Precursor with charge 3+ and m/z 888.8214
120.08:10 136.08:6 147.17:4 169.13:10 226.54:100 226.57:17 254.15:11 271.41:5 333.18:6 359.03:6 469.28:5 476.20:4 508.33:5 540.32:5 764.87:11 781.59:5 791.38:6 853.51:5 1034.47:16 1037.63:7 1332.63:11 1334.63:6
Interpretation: LAGQVLISALAVPVGLQGEESVAEEGK
Est. probability: 90%
Not ruled out: n/a
Mods: none; Chemical formula: C117H198N30O40; Error: +1.6 ppm; Cleavages seen: 7 of 26; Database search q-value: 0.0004
Explained peaks: y3 (333.18), y10 (1034.47), y13 (1332.63), y15++ (764.87), b5 (469.28), b9 (853.51), b11 (1037.63), int(PVG) (254.15)

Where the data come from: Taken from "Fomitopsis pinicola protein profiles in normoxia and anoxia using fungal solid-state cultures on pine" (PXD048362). The origin of the sample is Fomitopsis pinicola. The sample was digested using trypsin. Note that the instrument was Orbitrap Exploris 480.